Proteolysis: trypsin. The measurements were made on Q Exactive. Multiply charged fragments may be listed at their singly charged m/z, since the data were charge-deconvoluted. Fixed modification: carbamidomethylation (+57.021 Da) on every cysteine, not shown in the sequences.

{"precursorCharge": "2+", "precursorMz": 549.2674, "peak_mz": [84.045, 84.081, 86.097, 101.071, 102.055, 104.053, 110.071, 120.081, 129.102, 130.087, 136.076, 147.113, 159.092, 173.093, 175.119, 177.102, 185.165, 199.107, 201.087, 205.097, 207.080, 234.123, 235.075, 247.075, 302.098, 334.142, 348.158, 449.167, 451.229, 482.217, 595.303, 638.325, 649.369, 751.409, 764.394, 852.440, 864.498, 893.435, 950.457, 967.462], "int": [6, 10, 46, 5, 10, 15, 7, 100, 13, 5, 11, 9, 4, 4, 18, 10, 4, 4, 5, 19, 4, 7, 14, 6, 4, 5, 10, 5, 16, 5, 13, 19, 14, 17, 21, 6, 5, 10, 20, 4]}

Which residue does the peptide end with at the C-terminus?
Arginine (R).

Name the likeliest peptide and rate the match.
FGEDVVFER (0.99)

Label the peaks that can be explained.
y1	175.12
y3	451.23
y5	649.37
y6	764.39
y7	893.44
y8	950.46
b2	205.10
b3	334.14
b4	449.17
a2	177.10
internal-GED	302.10
immonium E-H2O	84.05
immonium E	102.06
immonium F	120.08

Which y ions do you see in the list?
y1, y3, y5, y6, y7 and y8.

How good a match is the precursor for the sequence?
That is an error of +1.2 ppm, since the calculated m/z is 549.2667.

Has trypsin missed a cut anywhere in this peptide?
No site was missed.